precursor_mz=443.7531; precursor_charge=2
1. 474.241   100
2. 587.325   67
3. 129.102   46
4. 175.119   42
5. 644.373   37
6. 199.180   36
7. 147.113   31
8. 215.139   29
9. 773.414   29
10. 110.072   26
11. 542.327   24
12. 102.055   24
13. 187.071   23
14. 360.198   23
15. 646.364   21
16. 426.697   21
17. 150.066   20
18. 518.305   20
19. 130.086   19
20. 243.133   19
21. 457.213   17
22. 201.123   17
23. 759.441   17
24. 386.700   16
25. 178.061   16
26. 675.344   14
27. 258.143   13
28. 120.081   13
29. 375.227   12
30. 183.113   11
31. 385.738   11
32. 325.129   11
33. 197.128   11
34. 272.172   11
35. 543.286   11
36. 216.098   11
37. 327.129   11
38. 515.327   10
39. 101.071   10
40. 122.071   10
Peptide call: IEEVIQR
Match confidence: 0.45
Alternative assignments: IEEVLQR (0.45)
Leucine and isoleucine cannot be told apart here.
Explained peaks for the leading candidate: {"175.119": "y1", "644.373": "y5", "215.139": "a2", "773.414": "y6", "102.055": "imm. E", "243.133": "b2", "515.327": "y4", "101.071": "imm. Q"}

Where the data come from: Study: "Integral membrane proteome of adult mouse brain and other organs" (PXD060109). Biological source: Mus musculus. Protease: trypsin.